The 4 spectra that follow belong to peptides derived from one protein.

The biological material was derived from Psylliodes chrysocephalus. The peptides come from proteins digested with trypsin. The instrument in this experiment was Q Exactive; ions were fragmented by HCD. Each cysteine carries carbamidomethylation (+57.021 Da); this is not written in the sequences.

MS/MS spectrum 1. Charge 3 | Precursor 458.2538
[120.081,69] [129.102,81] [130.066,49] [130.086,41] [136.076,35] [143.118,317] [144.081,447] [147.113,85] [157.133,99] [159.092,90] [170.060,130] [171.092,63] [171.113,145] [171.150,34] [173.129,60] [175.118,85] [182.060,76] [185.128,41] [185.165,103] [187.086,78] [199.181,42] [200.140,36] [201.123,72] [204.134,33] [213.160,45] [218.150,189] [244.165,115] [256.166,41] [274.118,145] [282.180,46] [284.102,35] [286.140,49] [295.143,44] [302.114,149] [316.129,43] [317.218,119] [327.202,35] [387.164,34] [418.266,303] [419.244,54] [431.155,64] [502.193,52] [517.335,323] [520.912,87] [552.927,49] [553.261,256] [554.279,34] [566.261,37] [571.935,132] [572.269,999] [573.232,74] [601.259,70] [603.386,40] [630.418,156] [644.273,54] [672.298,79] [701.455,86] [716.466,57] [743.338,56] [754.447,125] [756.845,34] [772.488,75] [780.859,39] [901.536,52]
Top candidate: AVDWEAALVTVAK 99%
Peak assignments:
[120.081,69] [unknown] [129.102,81] [y1-H2O] [130.066,49] [unknown] [130.086,41] [y1-NH3] [136.076,35] [unknown] [143.118,317] [a2] [144.081,447] [unknown] [147.113,85] [y1] [157.133,99] [unknown] [159.092,90] [imm. W] [170.060,130] [unknown] [171.092,63] [unknown] [171.113,145] [b2] [171.150,34] [unknown] [173.129,60] [unknown] [175.118,85] [unknown] [182.060,76] [unknown] [185.128,41] [unknown] [185.165,103] [unknown] [187.086,78] [unknown] [199.181,42] [unknown] [200.140,36] [y2-H2O] [201.123,72] [y2-NH3] [204.134,33] [unknown] [213.160,45] [unknown] [218.150,189] [y2] [244.165,115] [unknown] [256.166,41] [internal AAL] [274.118,145] [unknown] [282.180,46] [unknown] [284.102,35] [unknown] [286.140,49] [b3] [295.143,44] [unknown] [302.114,149] [unknown] [316.129,43] [unknown] [317.218,119] [y3] [327.202,35] [unknown] [387.164,34] [internal WEA] [418.266,303] [y4] [419.244,54] [unknown] [431.155,64] [internal DWE] [502.193,52] [internal DWEA] [517.335,323] [y5] [520.912,87] [unknown] [552.927,49] [unknown] [553.261,256] [unknown] [554.279,34] [unknown] [566.261,37] [unknown] [571.935,132] [unknown] [572.269,999] [unknown] [573.232,74] [unknown] [601.259,70] [b5] [603.386,40] [unknown] [630.418,156] [y6] [644.273,54] [unknown] [672.298,79] [b6] [701.455,86] [y7] [716.466,57] [unknown] [743.338,56] [b7] [754.447,125] [unknown] [756.845,34] [unknown] [772.488,75] [y8] [780.859,39] [unknown] [901.536,52] [y9]

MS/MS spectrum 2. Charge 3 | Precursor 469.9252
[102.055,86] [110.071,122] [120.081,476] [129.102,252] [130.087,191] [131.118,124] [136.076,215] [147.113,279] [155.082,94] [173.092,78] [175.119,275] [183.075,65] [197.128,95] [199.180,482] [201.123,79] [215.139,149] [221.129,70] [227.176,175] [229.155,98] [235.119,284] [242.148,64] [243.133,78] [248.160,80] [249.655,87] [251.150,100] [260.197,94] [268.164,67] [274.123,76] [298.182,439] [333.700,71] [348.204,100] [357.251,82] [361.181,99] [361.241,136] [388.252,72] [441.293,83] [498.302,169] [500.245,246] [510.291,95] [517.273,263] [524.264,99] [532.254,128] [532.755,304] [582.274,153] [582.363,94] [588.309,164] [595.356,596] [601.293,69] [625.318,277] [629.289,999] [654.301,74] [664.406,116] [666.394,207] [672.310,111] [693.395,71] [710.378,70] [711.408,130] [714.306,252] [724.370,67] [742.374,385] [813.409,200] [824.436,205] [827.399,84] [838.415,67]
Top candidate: DRLDEIAPHLTK 99%
Peak assignments:
[102.055,86] [imm. E] [110.071,122] [imm. H] [120.081,476] [unknown] [129.102,252] [y1-H2O] [130.087,191] [y1-NH3] [131.118,124] [unknown] [136.076,215] [unknown] [147.113,279] [y1] [155.082,94] [unknown] [173.092,78] [unknown] [175.119,275] [unknown] [183.075,65] [unknown] [197.128,95] [unknown] [199.180,482] [unknown] [201.123,79] [unknown] [215.139,149] [unknown] [221.129,70] [unknown] [227.176,175] [unknown] [229.155,98] [unknown] [235.119,284] [unknown] [242.148,64] [unknown] [243.133,78] [unknown] [248.160,80] [y2] [249.655,87] [y4++] [251.150,100] [unknown] [260.197,94] [unknown] [268.164,67] [unknown] [274.123,76] [unknown] [298.182,439] [y5++] [333.700,71] [y6++] [348.204,100] [internal PHL] [357.251,82] [unknown] [361.181,99] [unknown] [361.241,136] [y3] [388.252,72] [unknown] [441.293,83] [unknown] [498.302,169] [y4] [500.245,246] [b4] [510.291,95] [unknown] [517.273,263] [unknown] [524.264,99] [b9++] [532.254,128] [unknown] [532.755,304] [unknown] [582.274,153] [unknown] [582.363,94] [unknown] [588.309,164] [unknown] [595.356,596] [y5] [601.293,69] [a5] [625.318,277] [unknown] [629.289,999] [b5] [654.301,74] [unknown] [664.406,116] [unknown] [666.394,207] [y6] [672.310,111] [unknown] [693.395,71] [unknown] [710.378,70] [unknown] [711.408,130] [unknown] [714.306,252] [unknown] [724.370,67] [unknown] [742.374,385] [b6] [813.409,200] [b7] [824.436,205] [unknown] [827.399,84] [unknown] [838.415,67] [unknown]

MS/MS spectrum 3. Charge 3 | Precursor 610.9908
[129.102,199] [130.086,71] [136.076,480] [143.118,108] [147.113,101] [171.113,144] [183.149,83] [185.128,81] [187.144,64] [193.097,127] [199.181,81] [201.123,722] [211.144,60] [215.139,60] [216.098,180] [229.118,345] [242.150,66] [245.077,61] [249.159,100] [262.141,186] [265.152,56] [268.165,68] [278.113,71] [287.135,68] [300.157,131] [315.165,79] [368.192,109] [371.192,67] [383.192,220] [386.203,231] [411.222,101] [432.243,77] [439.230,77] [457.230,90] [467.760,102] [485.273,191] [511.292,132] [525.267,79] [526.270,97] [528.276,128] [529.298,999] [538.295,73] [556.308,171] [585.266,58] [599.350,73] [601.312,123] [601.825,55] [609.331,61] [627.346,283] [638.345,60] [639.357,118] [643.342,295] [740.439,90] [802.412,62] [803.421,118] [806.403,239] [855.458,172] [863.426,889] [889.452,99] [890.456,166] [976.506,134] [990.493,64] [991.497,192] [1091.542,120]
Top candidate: VASQVAALDIGYNPGIDK 99%
Peak assignments:
[129.102,199] [y1-H2O] [130.086,71] [y1-NH3] [136.076,480] [imm. Y] [143.118,108] [a2] [147.113,101] [y1] [171.113,144] [b2] [183.149,83] [unknown] [185.128,81] [internal AL] [187.144,64] [unknown] [193.097,127] [unknown] [199.181,81] [unknown] [201.123,722] [internal LD-CO] [211.144,60] [unknown] [215.139,60] [unknown] [216.098,180] [internal SQ] [229.118,345] [internal LD] [242.150,66] [internal VAA] [245.077,61] [unknown] [249.159,100] [unknown] [262.141,186] [y2] [265.152,56] [y5++] [268.165,68] [internal PGI] [278.113,71] [internal YN] [287.135,68] [internal ASQ] [300.157,131] [internal ALD] [315.165,79] [internal SQV] [368.192,109] [b4-H2O] [371.192,67] [internal AALD] [383.192,220] [internal PGID] [386.203,231] [b4] [411.222,101] [unknown] [432.243,77] [y4] [439.230,77] [unknown] [457.230,90] [unknown] [467.760,102] [unknown] [485.273,191] [b5] [511.292,132] [y5-H2O] [525.267,79] [unknown] [526.270,97] [unknown] [528.276,128] [unknown] [529.298,999] [y5] [538.295,73] [b6-H2O] [556.308,171] [b6] [585.266,58] [unknown] [599.350,73] [a7] [601.312,123] [unknown] [601.825,55] [unknown] [609.331,61] [b7-H2O] [627.346,283] [b7] [638.345,60] [unknown] [639.357,118] [unknown] [643.342,295] [y6] [740.439,90] [unknown] [802.412,62] [unknown] [803.421,118] [unknown] [806.403,239] [y7] [855.458,172] [b9] [863.426,889] [y8] [889.452,99] [unknown] [890.456,166] [unknown] [976.506,134] [y9] [990.493,64] [unknown] [991.497,192] [unknown] [1091.542,120] [y10]

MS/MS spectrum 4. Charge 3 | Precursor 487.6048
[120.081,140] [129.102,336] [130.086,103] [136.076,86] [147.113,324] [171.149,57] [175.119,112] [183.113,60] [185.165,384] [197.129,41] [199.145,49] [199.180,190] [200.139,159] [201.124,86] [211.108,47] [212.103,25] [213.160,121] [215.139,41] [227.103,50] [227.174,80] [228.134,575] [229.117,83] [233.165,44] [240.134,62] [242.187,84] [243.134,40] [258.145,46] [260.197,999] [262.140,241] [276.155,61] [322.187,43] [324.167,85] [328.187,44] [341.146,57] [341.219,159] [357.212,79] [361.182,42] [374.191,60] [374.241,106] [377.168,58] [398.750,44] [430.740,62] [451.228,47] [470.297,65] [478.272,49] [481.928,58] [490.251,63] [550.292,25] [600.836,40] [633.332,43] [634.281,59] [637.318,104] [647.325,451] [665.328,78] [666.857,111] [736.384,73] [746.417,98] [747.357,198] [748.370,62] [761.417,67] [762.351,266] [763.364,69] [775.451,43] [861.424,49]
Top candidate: KPEKIEVFIDDK 98%
Peak assignments:
[120.081,140] [imm. F] [129.102,336] [y1-H2O] [130.086,103] [y1-NH3] [136.076,86] [unknown] [147.113,324] [y1] [171.149,57] [unknown] [175.119,112] [unknown] [183.113,60] [unknown] [185.165,384] [unknown] [197.129,41] [unknown] [199.145,49] [unknown] [199.180,190] [unknown] [200.139,159] [unknown] [201.124,86] [unknown] [211.108,47] [unknown] [212.103,25] [unknown] [213.160,121] [unknown] [215.139,41] [unknown] [227.103,50] [unknown] [227.174,80] [unknown] [228.134,575] [unknown] [229.117,83] [unknown] [233.165,44] [unknown] [240.134,62] [unknown] [242.187,84] [unknown] [243.134,40] [unknown] [258.145,46] [unknown] [260.197,999] [unknown] [262.140,241] [y2] [276.155,61] [unknown] [322.187,43] [unknown] [324.167,85] [unknown] [328.187,44] [unknown] [341.146,57] [unknown] [341.219,159] [unknown] [357.212,79] [unknown] [361.182,42] [unknown] [374.191,60] [unknown] [374.241,106] [unknown] [377.168,58] [y3] [398.750,44] [unknown] [430.740,62] [unknown] [451.228,47] [unknown] [470.297,65] [unknown] [478.272,49] [unknown] [481.928,58] [parent-NH3+++] [490.251,63] [y4] [550.292,25] [unknown] [600.836,40] [unknown] [633.332,43] [unknown] [634.281,59] [unknown] [637.318,104] [y5] [647.325,451] [unknown] [665.328,78] [unknown] [666.857,111] [y11++] [736.384,73] [y6] [746.417,98] [unknown] [747.357,198] [unknown] [748.370,62] [unknown] [761.417,67] [unknown] [762.351,266] [unknown] [763.364,69] [unknown] [775.451,43] [unknown] [861.424,49] [unknown]

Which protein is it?
NADH-ubiquinone oxidoreductase 75 kDa subunit, mitochondrial (PSYICH_LOCUS8781, A0A9P0D0V9).

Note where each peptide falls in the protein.
KPEKIEVFIDDK (33-44), AVDWEAALVTVAK (325-337), VASQVAALDIGYNPGIDK (524-541), DRLDEIAPHLTK (649-660).

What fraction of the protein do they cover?
In residues: 55 of 729, or 8%.